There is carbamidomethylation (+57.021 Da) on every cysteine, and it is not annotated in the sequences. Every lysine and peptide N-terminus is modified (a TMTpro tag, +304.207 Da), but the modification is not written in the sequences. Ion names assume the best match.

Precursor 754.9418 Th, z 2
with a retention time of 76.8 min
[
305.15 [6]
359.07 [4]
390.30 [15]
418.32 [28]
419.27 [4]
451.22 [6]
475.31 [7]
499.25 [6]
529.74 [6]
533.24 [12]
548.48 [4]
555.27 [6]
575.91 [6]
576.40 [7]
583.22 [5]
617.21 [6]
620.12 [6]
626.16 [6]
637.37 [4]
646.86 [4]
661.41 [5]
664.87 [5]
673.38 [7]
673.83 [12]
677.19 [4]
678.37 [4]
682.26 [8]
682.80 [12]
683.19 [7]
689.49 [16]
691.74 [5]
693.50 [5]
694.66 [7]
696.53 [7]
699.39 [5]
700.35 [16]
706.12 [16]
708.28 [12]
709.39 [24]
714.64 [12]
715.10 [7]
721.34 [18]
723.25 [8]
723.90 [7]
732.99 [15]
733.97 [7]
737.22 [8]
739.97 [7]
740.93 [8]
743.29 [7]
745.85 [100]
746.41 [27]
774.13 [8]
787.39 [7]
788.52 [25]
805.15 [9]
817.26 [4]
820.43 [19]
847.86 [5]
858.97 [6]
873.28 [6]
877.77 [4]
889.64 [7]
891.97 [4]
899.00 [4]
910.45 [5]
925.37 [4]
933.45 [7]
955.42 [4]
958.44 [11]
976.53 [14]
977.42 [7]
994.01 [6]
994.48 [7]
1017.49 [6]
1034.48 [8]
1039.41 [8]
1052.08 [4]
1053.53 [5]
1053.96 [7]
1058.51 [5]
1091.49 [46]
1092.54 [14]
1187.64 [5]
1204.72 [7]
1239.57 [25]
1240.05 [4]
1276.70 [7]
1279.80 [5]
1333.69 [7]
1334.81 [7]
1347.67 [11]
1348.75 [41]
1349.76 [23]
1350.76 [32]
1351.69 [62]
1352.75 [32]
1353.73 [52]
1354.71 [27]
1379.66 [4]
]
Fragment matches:
305.15 y2-NH3
390.30 a1
418.32 b1
475.31 b2
533.24 y4
576.40 b3
661.41 a4
689.49 b4
721.34 y6
745.85 parent-H2O²⁺
788.52 b5
820.43 y7
889.64 b6
933.45 y8
976.53 b7
977.42 b7 M+1
1017.49 y9-NH3
1034.48 y9
1091.49 y10
1092.54 y10 M+1
1187.64 b9
1334.81 b10
Possible peptides:
- LGTLVTSPNFR (0.99)
Modifications: only the fixed ones
Molecular formula: C62[13C]7H114N16[15N]2O19
Theoretical neutral mass: 1507.8683 Da
Matched intensity: 32%
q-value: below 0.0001

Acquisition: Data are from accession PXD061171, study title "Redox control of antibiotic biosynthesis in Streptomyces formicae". Organism of origin: Streptomyces formicae. Conditions of this sample: material: whole-cell biomass; medium: SFM agar; time: 5 days growth. Peptides were generated by digestion with trypsin. Instrument: Orbitrap Eclipse, CID. Fragment m/z values are accurate only to about 0.5.